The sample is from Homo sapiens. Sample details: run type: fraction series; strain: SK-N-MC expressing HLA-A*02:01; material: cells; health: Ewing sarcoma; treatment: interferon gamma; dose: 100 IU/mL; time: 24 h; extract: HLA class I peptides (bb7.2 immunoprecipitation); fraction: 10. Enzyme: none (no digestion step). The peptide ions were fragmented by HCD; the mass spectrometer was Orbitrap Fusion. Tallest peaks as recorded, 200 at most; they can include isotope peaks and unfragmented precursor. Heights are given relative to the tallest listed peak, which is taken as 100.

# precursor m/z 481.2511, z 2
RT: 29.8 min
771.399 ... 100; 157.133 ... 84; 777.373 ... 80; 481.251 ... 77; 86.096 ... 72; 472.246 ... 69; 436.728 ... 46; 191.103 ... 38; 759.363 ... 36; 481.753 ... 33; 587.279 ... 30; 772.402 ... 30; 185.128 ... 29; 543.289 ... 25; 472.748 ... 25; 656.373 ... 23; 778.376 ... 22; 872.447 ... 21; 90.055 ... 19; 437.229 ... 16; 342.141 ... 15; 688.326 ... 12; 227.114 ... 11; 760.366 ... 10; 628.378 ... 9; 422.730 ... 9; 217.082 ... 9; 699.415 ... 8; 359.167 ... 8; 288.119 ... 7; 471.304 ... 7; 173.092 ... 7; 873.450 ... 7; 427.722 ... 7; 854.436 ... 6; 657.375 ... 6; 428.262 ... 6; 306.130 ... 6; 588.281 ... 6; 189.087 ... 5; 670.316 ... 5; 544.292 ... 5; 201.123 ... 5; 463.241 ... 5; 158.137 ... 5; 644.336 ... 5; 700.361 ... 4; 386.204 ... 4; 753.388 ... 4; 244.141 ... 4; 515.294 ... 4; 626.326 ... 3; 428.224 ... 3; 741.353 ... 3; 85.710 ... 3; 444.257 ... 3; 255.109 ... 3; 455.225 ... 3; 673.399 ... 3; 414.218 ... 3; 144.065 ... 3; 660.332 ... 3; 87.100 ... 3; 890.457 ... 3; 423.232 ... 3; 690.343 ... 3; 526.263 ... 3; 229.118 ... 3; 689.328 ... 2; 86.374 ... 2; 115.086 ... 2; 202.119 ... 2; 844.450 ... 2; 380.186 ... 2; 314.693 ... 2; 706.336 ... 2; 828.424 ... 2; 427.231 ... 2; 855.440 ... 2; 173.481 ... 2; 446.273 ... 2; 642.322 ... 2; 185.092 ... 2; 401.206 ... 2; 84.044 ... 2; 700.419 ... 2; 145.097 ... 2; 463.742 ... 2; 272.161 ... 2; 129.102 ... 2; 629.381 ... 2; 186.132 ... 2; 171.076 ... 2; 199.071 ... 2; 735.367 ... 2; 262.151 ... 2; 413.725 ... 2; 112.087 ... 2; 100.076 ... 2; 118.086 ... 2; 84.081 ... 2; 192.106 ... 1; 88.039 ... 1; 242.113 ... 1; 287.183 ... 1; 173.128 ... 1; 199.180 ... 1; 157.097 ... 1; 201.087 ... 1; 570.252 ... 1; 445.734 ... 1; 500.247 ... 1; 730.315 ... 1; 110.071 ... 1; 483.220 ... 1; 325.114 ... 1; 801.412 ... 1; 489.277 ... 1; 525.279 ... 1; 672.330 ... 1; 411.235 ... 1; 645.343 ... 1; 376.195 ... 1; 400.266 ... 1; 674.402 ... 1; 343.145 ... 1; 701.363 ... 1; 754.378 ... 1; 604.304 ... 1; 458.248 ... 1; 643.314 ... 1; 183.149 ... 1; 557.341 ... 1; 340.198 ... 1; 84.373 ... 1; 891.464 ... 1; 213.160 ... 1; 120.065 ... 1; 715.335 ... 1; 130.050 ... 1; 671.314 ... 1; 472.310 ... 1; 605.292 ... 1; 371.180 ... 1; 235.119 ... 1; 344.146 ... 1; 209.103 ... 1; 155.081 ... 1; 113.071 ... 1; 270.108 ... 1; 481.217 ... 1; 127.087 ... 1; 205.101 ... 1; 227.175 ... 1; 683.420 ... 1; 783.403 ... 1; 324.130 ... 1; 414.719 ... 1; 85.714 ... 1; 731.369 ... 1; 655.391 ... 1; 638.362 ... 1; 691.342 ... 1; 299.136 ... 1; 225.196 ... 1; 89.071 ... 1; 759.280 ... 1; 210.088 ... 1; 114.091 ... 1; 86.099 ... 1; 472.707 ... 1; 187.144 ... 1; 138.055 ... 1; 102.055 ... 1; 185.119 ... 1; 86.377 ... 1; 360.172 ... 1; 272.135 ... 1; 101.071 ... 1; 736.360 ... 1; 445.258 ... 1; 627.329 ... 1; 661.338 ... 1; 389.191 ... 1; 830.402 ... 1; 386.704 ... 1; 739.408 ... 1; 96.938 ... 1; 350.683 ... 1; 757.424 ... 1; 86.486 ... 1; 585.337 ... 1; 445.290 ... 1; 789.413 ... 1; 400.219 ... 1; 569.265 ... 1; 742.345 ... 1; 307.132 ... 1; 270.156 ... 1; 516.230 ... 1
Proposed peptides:
* AISRDIDTA 99%
Modifications: none
Chemical formula: C39H68N12O16
Calculated monoisotopic mass: 960.4876 Da
Error: +0.0 ppm
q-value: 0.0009
Precursor neutral mass: 960.488 Da
Residues the ladder does not order: none
Peak assignments: 86.096 [immonium L/I], 88.039 [immonium D], 90.055 [y1+], 112.087 [immonium R-NH3], 157.133 [a2+], 158.137 [a2+ isotope], 173.092 [y2-H2O+], 173.128 [internal IS-CO], 185.128 [b2+], 186.132 [b2+ isotope], 189.087 [internal DT-CO], 191.103 [y2+], 192.106 [y2+ isotope], 199.071 [internal DT-H2O], 201.123 [internal IS], 217.082 [internal DT], 229.118 [internal DI], 244.141 [internal SR], 272.135 [internal RD], 272.161 [b3+], 288.119 [y3-H2O+], 306.130 [y3+], 307.132 [y3+ isotope], 344.146 [internal DID], 359.167 [internal SRD], 360.172 [internal SRD isotope], 380.186 [y7-H2O++], 386.204 [b7++], 386.704 [b7++ isotope], 389.191 [y7++], 400.266 [a4+], 401.206 [y4-H2O+], 411.235 [b4-NH3+], 427.722 [b8-H2O++], 428.224 [b8-H2O++ isotope], 428.262 [b4+], 436.728 [b8++], 437.229 [b8++ isotope], 445.734 [y8++], 472.246 [precursor-H2O++], 472.748 [precursor-H2O++ isotope], 481.251 [precursor++], 481.753 [precursor++ isotope], 500.247 [internal RDID], 515.294 [a5+], 516.230 [y5-H2O+], 525.279 [b5-H2O+], 526.263 [b5-NH3+], 543.289 [b5+], 544.292 [b5+ isotope], 628.378 [a6+], 629.381 [a6+ isotope], 638.362 [b6-H2O+], 656.373 [b6+], 657.375 [b6+ isotope], 672.330 [y6-H2O+], 690.343 [y6+], 691.342 [y6+ isotope], 753.388 [b7-H2O+], 754.378 [b7-NH3+], 759.363 [y7-H2O+], 760.366 [y7-H2O+ isotope], 771.399 [b7+], 772.402 [b7+ isotope], 777.373 [y7+], 778.376 [y7+ isotope], 844.450 [a8+], 854.436 [b8-H2O+], 855.440 [b8-H2O+ isotope], 872.447 [b8+], 873.450 [b8+ isotope], 890.457 [y8+], 891.464 [y8+ isotope]